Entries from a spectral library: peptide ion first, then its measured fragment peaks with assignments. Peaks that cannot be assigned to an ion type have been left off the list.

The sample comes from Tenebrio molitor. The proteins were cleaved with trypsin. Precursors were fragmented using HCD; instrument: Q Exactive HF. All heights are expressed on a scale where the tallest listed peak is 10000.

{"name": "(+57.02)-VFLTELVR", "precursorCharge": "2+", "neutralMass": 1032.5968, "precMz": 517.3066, "Mz": [877.514, 730.447, 617.363, 387.272, 304.166, 276.171, 215.139, 213.159, 197.129, 187.144, 185.165, 175.119, 158.093, 129.103, 120.081], "h": [3022, 5244, 2668, 596, 952, 3679, 656, 640, 457, 816, 1467, 4351, 646, 10000, 9038], "label": ["y7", "y6", "y5", "y3", "b2", "a2", "int(LT)", "int(LV)", "int(LT-H2O)", "int(LT-CO)", "int(LV-CO)", "y1", "y1-NH3", "a1", "imm F"]}
P(correct): 0.85